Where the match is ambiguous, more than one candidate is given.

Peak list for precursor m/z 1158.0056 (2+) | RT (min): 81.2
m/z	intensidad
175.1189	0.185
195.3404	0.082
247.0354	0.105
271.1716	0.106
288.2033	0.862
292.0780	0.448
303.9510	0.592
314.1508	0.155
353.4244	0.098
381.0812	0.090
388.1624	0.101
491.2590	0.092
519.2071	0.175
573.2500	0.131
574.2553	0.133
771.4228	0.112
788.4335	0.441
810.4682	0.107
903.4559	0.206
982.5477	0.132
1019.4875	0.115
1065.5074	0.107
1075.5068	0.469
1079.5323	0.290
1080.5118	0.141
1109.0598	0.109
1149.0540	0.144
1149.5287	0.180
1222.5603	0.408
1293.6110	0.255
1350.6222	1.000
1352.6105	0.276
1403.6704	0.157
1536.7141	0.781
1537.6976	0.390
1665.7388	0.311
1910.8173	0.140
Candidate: MC[Carbamidomethyl]INMEWGAFGDDGTLNDIR (0.90)
Modified residues: carbamidomethylation on C2 | Molecular formula: C97H147N27O33S3 | Precursor error: +6.5 ppm | Explained intensity: 61% | Bonds covered: 13 of 19 | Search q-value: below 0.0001 | Protein match: Hexokinase-2 (Hk2, O08528) | Observed mass: 2313.997 Da
Assignments:
1350.6222	y13
288.2033	y2
1536.7141	y14
1075.5068	y10
292.0780	b2
788.4335	y7
1222.5603	y11
1665.7388	y15
1293.6110	y12
903.4559	y8
175.1189	y1
519.2071	b4
1910.8173	y17
271.1716	y2-NH3
388.1624	internal C[Carbamidomethyl]IN

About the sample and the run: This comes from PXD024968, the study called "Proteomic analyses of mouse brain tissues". The sample material stems from Mus musculus. Peptides were generated by digestion with trypsin. These are HCD spectra acquired on Q Exactive HF.